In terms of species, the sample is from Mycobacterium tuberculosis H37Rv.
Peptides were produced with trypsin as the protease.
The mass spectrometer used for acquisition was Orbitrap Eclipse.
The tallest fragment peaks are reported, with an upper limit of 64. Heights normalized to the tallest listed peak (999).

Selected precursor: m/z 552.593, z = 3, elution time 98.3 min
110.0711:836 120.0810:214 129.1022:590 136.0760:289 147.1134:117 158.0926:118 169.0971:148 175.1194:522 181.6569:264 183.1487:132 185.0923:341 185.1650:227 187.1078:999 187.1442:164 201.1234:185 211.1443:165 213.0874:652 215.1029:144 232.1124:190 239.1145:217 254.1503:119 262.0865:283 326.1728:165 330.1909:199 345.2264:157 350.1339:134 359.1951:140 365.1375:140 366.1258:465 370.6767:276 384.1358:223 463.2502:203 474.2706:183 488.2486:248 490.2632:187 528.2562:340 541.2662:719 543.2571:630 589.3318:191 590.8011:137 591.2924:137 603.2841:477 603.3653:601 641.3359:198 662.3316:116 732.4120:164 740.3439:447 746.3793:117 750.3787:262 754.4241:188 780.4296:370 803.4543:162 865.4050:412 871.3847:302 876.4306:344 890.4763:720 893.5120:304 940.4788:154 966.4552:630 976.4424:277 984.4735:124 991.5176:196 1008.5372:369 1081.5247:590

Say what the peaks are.
110.07: Imm-H, 158.09: y1-NH3, 175.12: y1, 187.11: a2, 215.10: b2, 370.68: y7²⁺, 528.26: y5-H2O, 541.27: y10²⁺, 590.80: y11²⁺, 603.28: y6, 740.34: y7, 871.38: y8, 966.46: y9-H2O, 984.47: y9, 1081.52: y10

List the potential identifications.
{"DVTC[+57.0215]VPLMHGGGQER": "99%"}
Probable second peptide in the scan: HTDFEEGLR, 2+, precursor 552.26. Ions: 239.11: b2, 345.23: y3, 474.27: y4, 750.38: y6, 865.41: y7